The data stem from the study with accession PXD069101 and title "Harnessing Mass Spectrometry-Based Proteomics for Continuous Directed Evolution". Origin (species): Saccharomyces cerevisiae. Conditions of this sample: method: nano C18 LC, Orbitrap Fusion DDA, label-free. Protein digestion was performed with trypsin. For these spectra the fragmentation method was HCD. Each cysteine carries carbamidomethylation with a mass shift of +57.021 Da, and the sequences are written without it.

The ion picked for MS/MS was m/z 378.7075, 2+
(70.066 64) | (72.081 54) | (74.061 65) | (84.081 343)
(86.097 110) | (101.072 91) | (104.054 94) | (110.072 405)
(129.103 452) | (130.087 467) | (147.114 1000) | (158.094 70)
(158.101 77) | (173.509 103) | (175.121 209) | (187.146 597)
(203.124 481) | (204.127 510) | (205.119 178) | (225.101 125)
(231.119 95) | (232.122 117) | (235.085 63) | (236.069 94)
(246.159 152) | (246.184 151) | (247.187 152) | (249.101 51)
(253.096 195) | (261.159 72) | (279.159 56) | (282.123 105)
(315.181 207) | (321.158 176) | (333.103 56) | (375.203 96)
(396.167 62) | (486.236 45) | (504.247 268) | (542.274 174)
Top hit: TISGHNK
Estimated confidence: 90%
PTMs: none
Theoretical neutral mass: 755.3926 Da
Precursor mass error: +10.4 ppm
Share of listed intensity explained: 47%
Bond coverage: 3 of 6
From protein: Actin-interacting protein 1 (AIP1, P46680)
Organism: Saccharomyces cerevisiae
Stretches of unproven order: T1-I2, S3-H5
Marked peaks: {"147.114": "y1", "261.159": "y2", "542.274": "y5", "129.103": "y1-H2O", "130.087": "y1-NH3", "74.061": "a1", "187.146": "a2", "84.081": "imm(K-NH3)", "86.097": "imm(L/I)", "110.072": "imm(H)"}